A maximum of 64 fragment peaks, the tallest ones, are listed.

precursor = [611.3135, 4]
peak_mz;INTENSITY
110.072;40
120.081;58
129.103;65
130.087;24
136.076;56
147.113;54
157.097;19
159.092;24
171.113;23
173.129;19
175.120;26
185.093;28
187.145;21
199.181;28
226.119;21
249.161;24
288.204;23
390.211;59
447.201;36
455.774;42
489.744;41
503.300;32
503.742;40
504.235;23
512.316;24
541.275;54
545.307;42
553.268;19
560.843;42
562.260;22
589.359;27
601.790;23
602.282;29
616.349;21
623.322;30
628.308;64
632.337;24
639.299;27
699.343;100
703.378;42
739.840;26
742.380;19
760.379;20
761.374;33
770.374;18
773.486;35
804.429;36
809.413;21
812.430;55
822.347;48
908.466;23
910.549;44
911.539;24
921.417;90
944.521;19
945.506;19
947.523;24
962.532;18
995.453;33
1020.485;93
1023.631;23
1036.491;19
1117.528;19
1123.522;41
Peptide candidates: {"VC(+57.02)H(+57.02)LLEGEKTIDSVTSAQELR": 0.20, "(+57.02)-VC(+57.02)HLLEGEKTIDSVTSAQELR": 0.15, "VC(+57.02)HLLE(+57.02)GEKTIDSVTSAQELR": 0.10, "VC(+57.02)HLLEGE(+57.02)KTIDSVTSAQELR": 0.10}
Observed mass: 2441.225 Da
Identified fragments for the first candidate: y6 (703.378); y4 (545.307); H immonium (110.072); y7 (804.429); b8 (995.453); b13-H2O++ (761.374); y1 (175.120); y2 (288.204); y5 (616.349); b6 (809.413); y10++ (553.268); b13++ (770.374)

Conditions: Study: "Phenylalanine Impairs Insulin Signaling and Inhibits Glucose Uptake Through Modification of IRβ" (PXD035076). Source species: Homo sapiens. The study asks whether phenylalanine impairs insulin signalling by modifying the insulin receptor. FLAG-tagged insulin receptor was expressed in HepG2 cells grown without or with methyl-phenylalanine, immunoprecipitated and analysed by LC-MS/MS to detect phenylalanylation of lysine 1057/1079 of the receptor beta chain. Recorded for this sample: strain: HepG2; material: cells; genotype: ectopic expression of FLAG-tagged insulin receptor; extract: anti-FLAG immunoprecipitation of insulin receptor, on-bead trypsin digest. Digestion was done with trypsin. MS2 spectra: HCD, acquired on Orbitrap Fusion Lumos.